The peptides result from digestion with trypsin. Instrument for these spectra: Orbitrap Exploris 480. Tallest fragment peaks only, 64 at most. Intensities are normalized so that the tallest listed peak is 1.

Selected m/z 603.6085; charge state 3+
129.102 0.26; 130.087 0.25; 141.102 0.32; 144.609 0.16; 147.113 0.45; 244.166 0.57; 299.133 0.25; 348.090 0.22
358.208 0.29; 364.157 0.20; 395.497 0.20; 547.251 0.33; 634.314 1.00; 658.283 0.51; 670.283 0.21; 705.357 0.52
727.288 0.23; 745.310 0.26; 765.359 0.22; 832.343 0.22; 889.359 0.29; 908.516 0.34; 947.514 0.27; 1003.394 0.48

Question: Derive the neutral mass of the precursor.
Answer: 1807.804 Da = 3 × (m/z − 1.00728).

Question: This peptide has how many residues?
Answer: A total of 16 residues.

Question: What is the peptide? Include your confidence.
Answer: (+42.01)-SDREQSSGNTAFENPK
Posterior probability: 99%

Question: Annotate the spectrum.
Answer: 129.102 = y1-H2O; 130.087 = y1-NH3; 147.113 = y1; 244.166 = y2; 358.208 = y3; 364.157 = b6-H2O²⁺; 634.314 = y5; 658.283 = b5; 705.357 = y6; 727.288 = b6-H2O; 745.310 = b6; 832.343 = b7; 889.359 = b8; 1003.394 = b9

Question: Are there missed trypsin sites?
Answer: 1 left uncut: after R3.

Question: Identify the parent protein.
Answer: Ammonia transport outward protein 2 (ATO2, P32907), residues 2 to 17.

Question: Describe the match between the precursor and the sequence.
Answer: The calculated m/z equals 603.6064; accordingly, the error equals +3.5 ppm.

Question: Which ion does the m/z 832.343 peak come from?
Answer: The peak at m/z 832.343 belongs to b7, i.e. the first 7 residues (SDREQSS), charge 1+.